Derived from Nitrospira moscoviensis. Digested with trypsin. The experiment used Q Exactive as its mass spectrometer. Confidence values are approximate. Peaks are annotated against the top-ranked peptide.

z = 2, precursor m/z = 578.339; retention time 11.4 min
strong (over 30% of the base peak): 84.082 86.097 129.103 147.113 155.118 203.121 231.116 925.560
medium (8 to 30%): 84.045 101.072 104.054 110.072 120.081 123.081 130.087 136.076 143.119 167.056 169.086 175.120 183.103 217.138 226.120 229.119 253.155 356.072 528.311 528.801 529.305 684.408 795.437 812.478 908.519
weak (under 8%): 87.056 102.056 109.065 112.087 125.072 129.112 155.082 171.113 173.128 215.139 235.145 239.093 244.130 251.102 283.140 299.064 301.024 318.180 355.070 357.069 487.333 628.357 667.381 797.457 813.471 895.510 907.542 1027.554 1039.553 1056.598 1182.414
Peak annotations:
* 147.113 = y1 +K
* 318.180 = y3 +GN
* 528.311 = y5 +PL
* 684.408 = y6 +R
* 812.478 = y7 +Q
* 925.560 = y8 +I
* 1056.598 = y9 +M
* 528.801 = y9^2
* 231.116 = b2 +VM
* 628.357 = b5 +IQR
* 895.510 = b8 +PLG
* 129.103 = y1-H2O
* 130.087 = y1-NH3
* 244.130 = y2-NH3
* 667.381 = y6-NH3
* 795.437 = y7-NH3
* 908.519 = y8-NH3
* 1039.553 = y9-NH3
* 203.121 = a2
* 84.045 = imm Q-NH3
* 84.082 = imm K-NH3
* 86.097 = imm L/I
* 87.056 = imm N
* 101.072 = imm Q
* 104.054 = imm M
* 112.087 = imm R-NH3
* 129.112 = imm R
* 529.305 = y9^2 isotope
Match: VMIQRPLGNK [high, 99%]
Calculated mass: 1154.6594 Da; Bonds covered: 8 of 9; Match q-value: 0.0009; Protein match: Putative Nitrite oxidoreductase, cytochrome c containing membrane subunit (NITMOv2_3640, A0A0K2GHE3); Position in protein: 498-507; Species: Nitrospira moscoviensis; Measured neutral mass: 1154.663 Da; Residues the ladder does not order: P6-L7